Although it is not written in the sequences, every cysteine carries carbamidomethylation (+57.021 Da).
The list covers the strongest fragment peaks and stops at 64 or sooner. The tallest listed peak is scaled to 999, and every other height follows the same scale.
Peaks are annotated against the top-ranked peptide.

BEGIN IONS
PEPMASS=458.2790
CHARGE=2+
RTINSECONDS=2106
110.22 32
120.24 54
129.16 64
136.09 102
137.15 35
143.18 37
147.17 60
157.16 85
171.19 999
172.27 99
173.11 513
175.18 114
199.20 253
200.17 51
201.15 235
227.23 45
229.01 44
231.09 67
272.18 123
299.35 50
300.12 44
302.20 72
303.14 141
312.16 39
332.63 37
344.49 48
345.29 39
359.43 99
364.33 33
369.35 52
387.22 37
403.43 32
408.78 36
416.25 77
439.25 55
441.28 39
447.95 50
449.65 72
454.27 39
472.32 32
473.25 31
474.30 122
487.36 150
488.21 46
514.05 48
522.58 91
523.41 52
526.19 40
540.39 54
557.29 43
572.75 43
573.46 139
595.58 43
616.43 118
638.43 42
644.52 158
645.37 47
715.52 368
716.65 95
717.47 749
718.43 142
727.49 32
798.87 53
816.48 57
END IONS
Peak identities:
ion	m/z
a2	171.19
y7	717.47
b2	199.20
y5	487.36
y7 13C	718.43
y3	303.14
a3	272.18
y6	616.43
y7 2+	359.43
y4	416.25
y1-H2O	129.16
y1	147.17
y8	816.48
y5 13C	488.21
y8 2+	408.78
a5	472.32
Call: VVTEALGVK
Reliability: 99%
Could also be: none in contention
Monoisotopic mass: 914.5437 Da
Intensity explained: 46%
Backbone bonds with an ion: 7 of 8
Measured neutral mass: 914.543 Da
Residues whose order the peaks leave open: G7-V8

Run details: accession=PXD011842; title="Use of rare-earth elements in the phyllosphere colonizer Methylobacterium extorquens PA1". The sample comes from Methylorubrum extorquens PA1. Protease: trypsin. Peptides were fragmented with HCD and the spectra were recorded on Orbitrap Fusion. Expect fragment mass errors of up to 0.5 m/z.